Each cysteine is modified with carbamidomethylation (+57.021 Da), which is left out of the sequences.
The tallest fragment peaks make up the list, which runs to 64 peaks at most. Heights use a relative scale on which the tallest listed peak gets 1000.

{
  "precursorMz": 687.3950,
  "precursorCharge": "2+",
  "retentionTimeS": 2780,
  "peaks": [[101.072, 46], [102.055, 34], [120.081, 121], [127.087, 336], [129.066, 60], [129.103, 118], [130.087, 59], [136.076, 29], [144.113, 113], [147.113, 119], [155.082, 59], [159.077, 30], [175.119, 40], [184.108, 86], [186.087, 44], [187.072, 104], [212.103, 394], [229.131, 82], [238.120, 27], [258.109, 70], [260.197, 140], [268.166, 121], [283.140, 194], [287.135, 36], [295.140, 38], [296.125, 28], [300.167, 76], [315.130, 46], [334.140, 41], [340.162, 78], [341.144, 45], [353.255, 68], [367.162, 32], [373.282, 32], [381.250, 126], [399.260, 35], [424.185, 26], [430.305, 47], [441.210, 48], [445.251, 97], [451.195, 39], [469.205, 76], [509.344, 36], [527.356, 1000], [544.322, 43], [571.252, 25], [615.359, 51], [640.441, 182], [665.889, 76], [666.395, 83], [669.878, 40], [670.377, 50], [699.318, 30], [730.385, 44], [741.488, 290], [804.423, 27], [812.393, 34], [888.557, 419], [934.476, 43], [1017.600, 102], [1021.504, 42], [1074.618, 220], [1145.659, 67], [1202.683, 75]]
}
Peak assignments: 101.072 [int. GA-CO], 102.055 [immonium E], 120.081 [immonium F], 127.087 [int. PG-CO], 129.066 [int. GA], 129.103 [y1-H2O], 130.087 [y1-NH3], 144.113 [a1], 147.113 [y1], 155.082 [int. PG], 159.077 [int. GE-CO], 186.087 [int. GAG], 187.072 [int. GE], 212.103 [b2-NH3], 229.131 [b2], 258.109 [int. AGE], 260.197 [y2], 268.166 [int. LPG], 283.140 [b3-NH3], 300.167 [b3], 315.130 [int. GAGE], 334.140 [int. GEF], 340.162 [b4-NH3], 373.282 [y3], 381.250 [int. LPGL], 430.305 [y4], 469.205 [b5-NH3], 527.356 [y5], 640.441 [y6], 741.488 [y7], 888.557 [y8], 1017.600 [y9], 1074.618 [y10], 1145.659 [y11], 1202.683 [y12]
Proposed peptides:
1. K[Carbamyl]GAGEFTLPGLLK (prob. 85%)
2. other (prob. 15%)
Theoretical neutral mass: 1372.7715 Da; Intensity explained: 80%; Cleavages seen: 12 of 12

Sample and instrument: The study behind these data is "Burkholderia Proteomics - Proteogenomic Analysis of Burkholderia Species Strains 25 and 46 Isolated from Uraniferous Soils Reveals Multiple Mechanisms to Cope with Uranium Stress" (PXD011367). Species of origin: Burkholderia sp. H5.7(2011). Conditions of this sample: strain: SRS-46; genome: SAMN08567954; material: cells; treatment: untreated (no uranium); dose: 0 µM uranium; time: 1 day; medium: 4 M medium with 0.04% yeast extract. Protease: trypsin. Instrument for these spectra: Q Exactive.